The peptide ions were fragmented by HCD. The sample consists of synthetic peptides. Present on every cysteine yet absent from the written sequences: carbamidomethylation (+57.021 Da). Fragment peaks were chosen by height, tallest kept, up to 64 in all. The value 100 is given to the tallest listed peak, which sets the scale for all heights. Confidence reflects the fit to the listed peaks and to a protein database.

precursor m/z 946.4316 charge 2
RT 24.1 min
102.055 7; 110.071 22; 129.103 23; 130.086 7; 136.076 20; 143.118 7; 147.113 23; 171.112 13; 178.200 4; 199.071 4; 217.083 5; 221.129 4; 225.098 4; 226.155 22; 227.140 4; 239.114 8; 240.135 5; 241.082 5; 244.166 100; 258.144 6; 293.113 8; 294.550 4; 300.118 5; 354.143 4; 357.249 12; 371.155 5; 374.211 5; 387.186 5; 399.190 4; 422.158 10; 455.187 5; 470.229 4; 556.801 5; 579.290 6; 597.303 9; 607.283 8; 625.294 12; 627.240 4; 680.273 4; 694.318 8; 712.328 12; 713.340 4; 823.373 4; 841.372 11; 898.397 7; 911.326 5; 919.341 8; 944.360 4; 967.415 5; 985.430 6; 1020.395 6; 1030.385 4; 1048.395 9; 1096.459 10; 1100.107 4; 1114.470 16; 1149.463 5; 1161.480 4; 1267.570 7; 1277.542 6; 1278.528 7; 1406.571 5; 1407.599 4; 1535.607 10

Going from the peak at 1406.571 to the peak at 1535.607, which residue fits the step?
Delta = 129.036; match: glutamate (E) (residue mass 129.043).

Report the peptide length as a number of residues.
It has 17 residues.

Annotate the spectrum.
147.113 (y1 +K); 244.166 (y2 +P); 357.249 (y3 +L); 1267.570 (y11); 171.112 (b2 +VA); 258.144 (b3 +S); 387.186 (b4 +E); 625.294 (b6 +TH); 712.328 (b7 +S); 841.372 (b8 +E); 898.397 (b9 +G); 985.430 (b10 +S); 1114.470 (b11 +E); 1277.542 (b12 +Y); 1406.571 (b13 +E); 1535.607 (b14 +E); 129.103 (y1-H2O); 130.086 (y1-NH3); 226.155 (y2-H2O); 227.140 (y2-NH3); 240.135 (b3-H2O); 470.229 (b5-H2O); 607.283 (b6-H2O); 694.318 (b7-H2O); 823.373 (b8-H2O); 967.415 (b10-H2O); 1096.459 (b11-H2O); 143.118 (a2); 597.303 (a6); 199.071 (int(SE-H2O)); 217.083 (int(SE)); 225.098 (int(HS)); 239.114 (int(TH)); 293.113 (int(EY)); 354.143 (int(HSE)); 422.158 (int(EYE)); 455.187 (int(SETH)); 102.055 (imm(E)); 110.071 (imm(H)); 136.076 (imm(Y))

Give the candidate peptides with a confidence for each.
VASETHSEGSEYEELPK (99%)

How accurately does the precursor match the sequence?
Theory gives m/z 946.4314; the error is then +0.2 ppm.